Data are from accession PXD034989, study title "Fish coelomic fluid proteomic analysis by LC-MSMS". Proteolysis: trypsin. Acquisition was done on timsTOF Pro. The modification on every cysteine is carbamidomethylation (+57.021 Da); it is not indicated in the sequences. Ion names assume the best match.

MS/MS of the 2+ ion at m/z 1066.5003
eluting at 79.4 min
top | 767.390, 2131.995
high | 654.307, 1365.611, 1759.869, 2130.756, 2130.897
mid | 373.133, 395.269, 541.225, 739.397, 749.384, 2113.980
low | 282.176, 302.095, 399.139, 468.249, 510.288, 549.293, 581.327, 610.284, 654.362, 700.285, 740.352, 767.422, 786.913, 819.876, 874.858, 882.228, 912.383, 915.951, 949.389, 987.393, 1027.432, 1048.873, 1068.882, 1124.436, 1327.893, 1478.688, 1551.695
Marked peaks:
749.384,y6+
1365.611,y11+
1478.688,y12+
1759.869,y15+
915.951,y16++
302.095,b3+
373.133,b4+
541.225,b6+
654.307,b7+
767.390,b8+
739.397,a8+
2131.995,precursor+
Ranking:
1. DGEAPALIPMMEQENYPVK - strong, 90%
Calculated mass: 2130.9966 Da | Intensity explained: 74% | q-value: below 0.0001 | Measured neutral mass: 2130.986 Da